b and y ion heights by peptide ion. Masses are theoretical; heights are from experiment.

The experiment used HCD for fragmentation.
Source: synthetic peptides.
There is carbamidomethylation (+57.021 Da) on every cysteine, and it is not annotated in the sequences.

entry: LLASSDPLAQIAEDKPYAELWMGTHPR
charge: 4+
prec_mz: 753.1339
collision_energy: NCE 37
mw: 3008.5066
175.1190 = 9 y1
205.1190 = 1 y3^2
227.1754 = 100 b2
272.1717 = 46 y2
284.1535 = 3 y5^2
298.2125 = 17 b3
349.6738 = 4 y6^2
385.2445 = 2 b4
409.2306 = 14 y3
442.7134 = 4 y7^2
499.2555 = 2 y8^2
510.2783 = 9 y4
563.7767 = 1 y9^2
567.2997 = 77 y5
587.3035 = 7 b6
599.2953 = 2 y10^2
684.3563 = 5 b7
698.3403 = 68 y6
729.3533 = 14 y12^2
793.4008 = 15 y13^2
797.4404 = 5 b8
808.4107 = 3 y21^3
850.9143 = 6 y14^2
884.4196 = 63 y7
915.4356 = 6 y15^2
950.9542 = 22 y16^2
996.5360 = 3 b10
997.5037 = 26 y8
1007.4962 = 15 y17^2
1071.5255 = 10 y18^2
1107.0441 = 18 y19^2
1126.5463 = 16 y9
1163.5861 = 8 y20^2
1197.5834 = 16 y10
1212.1124 = 12 y21^2
1360.6466 = 9 y11
1457.6995 = 69 y12
1585.7944 = 7 y13
1700.8213 = 4 y14
1829.8639 = 2 y15
1900.9010 = 3 y16

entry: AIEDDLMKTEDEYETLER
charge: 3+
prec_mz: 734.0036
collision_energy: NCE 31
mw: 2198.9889
175.1190 = 48 y1
185.1284 = 92 b2
304.1616 = 17 y2
314.1711 = 8 b3
405.7032 = 3 y6^2
417.2456 = 26 y3
518.2933 = 73 y4
544.2249 = 10 b5
647.3359 = 62 y5
657.3090 = 5 b6
706.8306 = 55 y11^2
772.3509 = 33 y12^2
810.3992 = 50 y6
828.8929 = 20 y13^2
886.4064 = 23 y14^2
939.4418 = 39 y7
943.9199 = 40 y15^2
1008.4412 = 100 y16^2
1054.4688 = 43 y8
1183.5114 = 43 y9
1284.5590 = 97 y10
1390.6042 = 6 b12
1412.6539 = 38 y11

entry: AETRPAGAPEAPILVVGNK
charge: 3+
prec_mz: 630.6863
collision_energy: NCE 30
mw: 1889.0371
147.1128 = 10 y1
201.0870 = 8 b2
261.1557 = 3 y2
318.1772 = 14 y3
377.6957 = 10 b8^2
417.2456 = 19 y4
420.2711 = 50 y8^2
426.2221 = 16 b9^2
455.7896 = 7 y9^2
458.2358 = 3 b4
490.7434 = 21 b10^2
516.3140 = 20 y5
526.2620 = 16 b11^2
568.8373 = 32 y11^2
574.7884 = 11 b12^2
629.3981 = 36 y6
631.3304 = 93 b13^2
683.3471 = 13 b7
742.4822 = 14 y7
754.3842 = 100 b8
839.5349 = 74 y8
845.4860 = 5 y17^2
851.4370 = 26 b9
910.5720 = 19 y9
980.4796 = 30 b10
1039.6146 = 11 y10
1051.5167 = 37 b11
1136.6674 = 5 y11

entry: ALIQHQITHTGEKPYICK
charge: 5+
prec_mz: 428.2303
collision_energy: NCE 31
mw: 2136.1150
147.1128 = 58 y1
185.1284 = 45 b2
307.1435 = 81 y2
340.6754 = 52 y5^2
404.7229 = 7 y6^2
411.5413 = 8 y10^3
420.2275 = 36 y3
445.2238 = 10 y11^3
497.7549 = 15 y8^2
548.2788 = 51 y9^2
571.2910 = 100 y14^3
583.2908 = 29 y4
616.8082 = 21 y10^2
651.6719 = 9 y16^3
667.3321 = 18 y11^2
680.3436 = 83 y5
689.3666 = 8 y17^3
723.8741 = 15 y12^2
787.9034 = 23 y13^2
808.4386 = 10 y6
994.5026 = 14 y8
1095.5503 = 11 y9

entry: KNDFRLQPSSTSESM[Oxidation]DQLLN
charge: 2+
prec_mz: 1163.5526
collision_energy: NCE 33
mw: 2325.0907
133.0608 = 15 y1
243.1452 = 9 b2
246.1448 = 14 y2
358.1721 = 35 b3
359.2289 = 4 y3
487.2875 = 4 y4
661.3416 = 19 b5
745.8654 = 11 b13^2
774.4257 = 19 b6
789.3813 = 12 b14^2
862.8990 = 9 b15^2
902.4843 = 100 b7
920.4125 = 56 b16^2
984.4418 = 46 b17^2
999.5370 = 6 b8
1040.9839 = 25 b18^2
1086.5691 = 7 b9
1097.5259 = 13 b19^2
1099.5051 = 5 y19^2
1173.6011 = 9 b10
1274.6488 = 6 b11
1490.7234 = 5 b13

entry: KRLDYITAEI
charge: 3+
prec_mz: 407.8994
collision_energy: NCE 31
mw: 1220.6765
132.1019 = 100 y1
338.6925 = 4 b5^2
395.2345 = 6 b6^2
445.7584 = 9 b7^2
481.2769 = 14 b8^2
513.3143 = 32 b4
676.3777 = 37 b5
789.4617 = 19 b6
890.5094 = 13 b7
961.5466 = 10 b8

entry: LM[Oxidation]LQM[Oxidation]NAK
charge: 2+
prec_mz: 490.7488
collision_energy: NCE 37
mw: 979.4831
147.1128 = 38 y1
218.1499 = 26 y2
261.1267 = 100 b2
304.1471 = 2 y5^2
332.1928 = 49 y3
360.6891 = 7 y6^2
374.2108 = 10 b3
434.2068 = 4 y7^2
479.2282 = 59 y4
502.2694 = 4 b4
607.2868 = 43 y5
649.3048 = 3 b5
720.3709 = 83 y6
763.3477 = 1 b6
867.4063 = 11 y7

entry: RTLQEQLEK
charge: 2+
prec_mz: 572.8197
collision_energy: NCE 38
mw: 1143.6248
147.1128 = 54 y1
250.1530 = 16 b4^2
259.1526 = 4 y4^2
276.1554 = 24 y2
314.6743 = 21 b5^2
371.2401 = 43 b3
378.7036 = 3 b6^2
389.2395 = 12 y3
435.2456 = 2 b7^2
499.2987 = 73 b4
517.2980 = 4 y4
628.3413 = 100 b5
756.3999 = 99 b6
774.3992 = 2 y6
869.4839 = 23 b7
887.4833 = 2 y7
988.5309 = 1 y8
998.5266 = 19 b8

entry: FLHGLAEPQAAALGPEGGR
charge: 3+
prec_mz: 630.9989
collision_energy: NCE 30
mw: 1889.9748
175.1190 = 12 y1
258.1323 = 14 y5^2
261.1598 = 3 b2
286.6430 = 3 y6^2
289.1619 = 11 y3
398.2187 = 6 b3
418.2045 = 4 y4
433.2320 = 13 b8^2
455.2401 = 5 b4
497.2613 = 38 b9^2
515.2573 = 42 y5
532.7798 = 51 b10^2
562.2964 = 3 y12^2
568.2984 = 27 b11^2
572.2787 = 100 y6
603.8170 = 11 b12^2
639.3613 = 12 b6
685.3628 = 40 y7
756.3999 = 33 y8
768.4039 = 41 b7
827.4370 = 22 y9
865.4567 = 3 b8
898.4741 = 13 y10
993.5153 = 7 b9
1064.5524 = 3 b10
1206.6266 = 5 b12

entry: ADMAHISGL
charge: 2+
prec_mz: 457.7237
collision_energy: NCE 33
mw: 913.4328
132.1019 = 100 y1
187.0713 = 67 b2
189.1234 = 62 y2
276.1554 = 14 y3
318.1118 = 10 b3
364.6916 = 2 y7^2
389.1489 = 4 b4
389.2395 = 8 y4
526.2078 = 61 b5
526.2984 = 43 y5
639.2919 = 24 b6
726.3239 = 12 b7
728.3760 = 31 y7
783.3454 = 13 b8
843.4029 = 25 y8

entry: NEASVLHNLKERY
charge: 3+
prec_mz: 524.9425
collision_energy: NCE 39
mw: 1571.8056
182.0812 = 25 y1
244.0928 = 36 b2
315.1299 = 9 b3
338.1823 = 19 y2
354.7056 = 2 y5^2
402.1619 = 2 b4
411.7271 = 7 y6^2
467.2249 = 21 y3
480.2565 = 87 y7^2
536.7985 = 42 y8^2
586.3328 = 12 y9^2
595.3198 = 37 y4
629.8488 = 32 y10^2
665.3673 = 18 y11^2
708.4039 = 35 y5
822.4468 = 100 y6
959.5057 = 55 y7
1072.5898 = 21 y8
1171.6582 = 2 y9

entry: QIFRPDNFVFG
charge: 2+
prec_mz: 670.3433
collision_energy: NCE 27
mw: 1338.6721
223.1077 = 97 y2
242.1499 = 6 b2
322.1761 = 5 y3
389.2183 = 1 b3
436.2247 = 14 b7^2
509.7589 = 69 b8^2
559.2931 = 23 b9^2
583.2875 = 1 y5
632.8273 = 4 b10^2
757.3992 = 6 b6
795.3672 = 2 y7
871.4421 = 20 b7
951.4683 = 2 y8
1018.5105 = 60 b8
1098.5367 = 14 y9
1117.5789 = 100 b9
1211.6207 = 1 y10